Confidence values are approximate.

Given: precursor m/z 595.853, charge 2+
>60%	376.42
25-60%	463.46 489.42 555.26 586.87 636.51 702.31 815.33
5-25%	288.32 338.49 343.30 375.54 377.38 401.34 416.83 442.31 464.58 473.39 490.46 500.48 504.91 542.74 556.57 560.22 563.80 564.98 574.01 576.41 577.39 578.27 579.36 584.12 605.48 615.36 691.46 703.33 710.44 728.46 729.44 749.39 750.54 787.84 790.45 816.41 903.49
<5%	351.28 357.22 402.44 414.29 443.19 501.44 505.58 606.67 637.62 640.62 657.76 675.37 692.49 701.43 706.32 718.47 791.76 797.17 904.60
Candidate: TWLVDLSK(+229.16) (prob. 0.99)
Molecular formula: C53[13C]4H92N11[15N]O15
Intensity explained: 49%
Cleavages seen: 6 of 7
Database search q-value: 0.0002
Source protein: Lymphocyte antigen 75 (Ly75, Q60767)
Location: 912-919
Species: Mus musculus
Observed mass: 1189.691 Da
Order taken from the database: T1-W2
Assignments: y1 = 376.42, y2 = 463.46, y3 = 576.41, y4 = 691.46, y5 = 790.45, y6 = 903.49, b2 = 288.32, b3 = 401.34, b4 = 500.48, b5 = 615.36, b6 = 728.46, b7 = 815.33, b6-H2O = 710.44, precursor-H2O++ = 586.87, y1 isotope = 377.38, b3 isotope = 402.44, y2 isotope = 464.58, b4 isotope = 501.44, y4 isotope = 692.49, b6 isotope = 729.44, b7 isotope = 816.41, y6 isotope = 904.60

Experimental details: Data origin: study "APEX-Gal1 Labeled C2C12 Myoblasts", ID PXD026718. Organism(s): Mus musculus. Conditions of this sample: strain: C2C12; material: myoblast cells; treatment: APEX-galectin-1 proximity labeling; extract: streptavidin enrichment of biotinylated proteins. Proteins were proteolysed with trypsin. The peptide ions were fragmented by CID; the mass spectrometer was Orbitrap Fusion. The fragment scans are low resolution (about ±0.5 m/z).